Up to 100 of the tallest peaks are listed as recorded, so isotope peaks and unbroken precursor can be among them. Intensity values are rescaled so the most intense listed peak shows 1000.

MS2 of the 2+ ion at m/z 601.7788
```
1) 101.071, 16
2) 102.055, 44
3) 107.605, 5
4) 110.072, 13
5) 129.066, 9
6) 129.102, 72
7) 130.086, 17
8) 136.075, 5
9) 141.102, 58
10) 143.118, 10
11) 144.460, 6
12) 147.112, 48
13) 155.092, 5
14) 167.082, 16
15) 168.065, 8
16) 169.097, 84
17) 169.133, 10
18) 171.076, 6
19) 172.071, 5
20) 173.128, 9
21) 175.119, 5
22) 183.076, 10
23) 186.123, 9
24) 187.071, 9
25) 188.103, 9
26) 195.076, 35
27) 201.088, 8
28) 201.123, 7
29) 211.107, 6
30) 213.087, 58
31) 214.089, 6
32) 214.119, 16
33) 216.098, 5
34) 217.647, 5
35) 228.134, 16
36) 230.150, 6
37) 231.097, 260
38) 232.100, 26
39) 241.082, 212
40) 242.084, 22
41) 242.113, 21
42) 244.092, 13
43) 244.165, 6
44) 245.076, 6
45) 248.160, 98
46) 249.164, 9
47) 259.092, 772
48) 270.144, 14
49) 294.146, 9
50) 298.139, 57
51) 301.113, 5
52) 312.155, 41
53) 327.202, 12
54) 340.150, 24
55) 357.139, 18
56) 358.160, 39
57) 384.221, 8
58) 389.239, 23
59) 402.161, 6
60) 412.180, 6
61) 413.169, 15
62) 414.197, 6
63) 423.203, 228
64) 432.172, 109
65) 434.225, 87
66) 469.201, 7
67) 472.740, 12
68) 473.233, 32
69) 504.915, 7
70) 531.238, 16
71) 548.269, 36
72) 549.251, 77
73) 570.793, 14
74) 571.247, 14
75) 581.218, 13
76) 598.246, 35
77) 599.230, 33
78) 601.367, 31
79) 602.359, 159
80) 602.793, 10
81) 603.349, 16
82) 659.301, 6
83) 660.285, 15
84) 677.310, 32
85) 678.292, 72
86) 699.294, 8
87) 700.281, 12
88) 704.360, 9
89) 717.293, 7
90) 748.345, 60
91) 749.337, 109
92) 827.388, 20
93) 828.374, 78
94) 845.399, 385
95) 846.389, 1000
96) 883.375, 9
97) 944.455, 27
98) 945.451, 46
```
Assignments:
102.055,a1
129.102,y1-H2O
130.086,y1-NH3
141.102,internal PA-CO
147.112,y1
169.097,internal PA
172.071,internal NG
183.076,internal AE-H2O
187.071,internal GE
201.088,internal AE
216.098,internal EN-CO
230.150,y2-H2O
231.097,a2
232.100,a2 isotope
241.082,b2-H2O
242.084,b2-H2O isotope
244.092,internal EN
248.160,y2
249.164,y2 isotope
259.092,b2
298.139,internal PAE
301.113,internal ENG
340.150,b3-H2O
358.160,b3
402.161,internal NGET
412.180,internal PAEN
414.197,y8-H2O 2+
423.203,y8 2+
434.225,y4
469.201,internal PAENG
472.740,y9 2+
531.238,y5-NH3
548.269,y5
598.246,internal PAENGE
659.301,y6-H2O
660.285,y6-NH3
677.310,y6
748.345,y7
827.388,y8-H2O
828.374,y8-NH3
845.399,y8
Top candidate: EEVPAENGETK [firm, 99%]
Modified residues: none | Precursor mass error: -2.7 ppm | Bond coverage: 8 of 10 | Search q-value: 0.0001 | Protein: Non-histone chromosomal protein HMG-like (hmgn1b, A0A0R4IBX9) | Precursor neutral mass: 1201.543 Da

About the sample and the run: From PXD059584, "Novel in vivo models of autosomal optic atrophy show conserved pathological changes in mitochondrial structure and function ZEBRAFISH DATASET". Derived from Danio rerio. Sample details: material: larval heads. The proteins were cleaved with trypsin. Acquisition instrument: Q Exactive. Multiply charged fragments may be listed at their singly charged m/z, since the data were charge-deconvoluted.